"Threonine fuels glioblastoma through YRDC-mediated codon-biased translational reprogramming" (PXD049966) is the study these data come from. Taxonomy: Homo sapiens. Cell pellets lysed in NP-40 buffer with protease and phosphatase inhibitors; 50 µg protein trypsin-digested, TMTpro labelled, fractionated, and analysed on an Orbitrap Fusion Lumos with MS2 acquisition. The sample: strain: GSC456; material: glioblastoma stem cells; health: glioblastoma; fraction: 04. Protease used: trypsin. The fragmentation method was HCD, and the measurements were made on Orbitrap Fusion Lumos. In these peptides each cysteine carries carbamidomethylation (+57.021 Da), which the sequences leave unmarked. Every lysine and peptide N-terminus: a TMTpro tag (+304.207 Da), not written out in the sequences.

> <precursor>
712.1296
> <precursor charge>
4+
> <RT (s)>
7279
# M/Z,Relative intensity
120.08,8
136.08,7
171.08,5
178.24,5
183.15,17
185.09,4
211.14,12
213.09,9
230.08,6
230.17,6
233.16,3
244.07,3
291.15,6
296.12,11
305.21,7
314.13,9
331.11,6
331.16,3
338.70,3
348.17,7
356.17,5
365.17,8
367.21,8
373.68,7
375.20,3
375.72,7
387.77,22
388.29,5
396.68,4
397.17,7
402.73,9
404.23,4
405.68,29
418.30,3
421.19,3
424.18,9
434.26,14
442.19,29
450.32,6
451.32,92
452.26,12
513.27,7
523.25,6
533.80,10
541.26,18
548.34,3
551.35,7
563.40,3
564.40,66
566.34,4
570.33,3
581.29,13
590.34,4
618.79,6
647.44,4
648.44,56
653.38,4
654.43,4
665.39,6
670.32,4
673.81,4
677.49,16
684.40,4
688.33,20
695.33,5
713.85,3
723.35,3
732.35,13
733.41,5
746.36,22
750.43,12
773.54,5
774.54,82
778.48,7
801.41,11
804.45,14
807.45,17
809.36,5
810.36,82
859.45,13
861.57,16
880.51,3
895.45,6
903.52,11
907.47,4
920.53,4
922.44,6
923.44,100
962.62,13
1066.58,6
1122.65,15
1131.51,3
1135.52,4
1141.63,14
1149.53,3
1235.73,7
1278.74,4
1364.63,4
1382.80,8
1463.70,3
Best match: EM(+15.99)NDLPDTQVFICTSPLLK (99%)
Error: -0.2 ppm
Share of listed intensity explained: 62%
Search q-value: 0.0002
From protein: 5'(3')-deoxyribonucleotidase, cytosolic type (NT5C, Q8TCD5)
Taxon: Homo sapiens
Neutral mass: 2844.489 Da
Peak assignments:
* 120.08 = F immonium
* 183.15 = int(LP-CO)
* 185.09 = int(SP)
* 211.14 = int(LP)
* 213.09 = int(PD)
* 230.08 = int(ND)
* 296.12 = int(PDT-H2O)
* 305.21 = intact tag
* 314.13 = int(PDT)
* 375.20 = int(QVF)
* 387.77 = y4(2+)
* 421.19 = int(FIC)
* 434.26 = b1
* 442.19 = int(PDTQ)
* 451.32 = y1
* 541.26 = int(PDTQV)
* 564.40 = y2
* 581.29 = b2
* 677.49 = y3
* 688.33 = int(PDTQVF)
* 695.33 = b3
* 746.36 = b4-CH4SO
* 774.54 = y4
* 810.36 = b4
* 859.45 = b5-CH4SO
* 861.57 = y5
* 895.45 = a5
* 923.44 = b5
* 962.62 = y6
* 1122.65 = y7
* 1135.52 = b7
* 1235.73 = y8
* 1364.63 = b9
* 1382.80 = y9
* 1463.70 = b10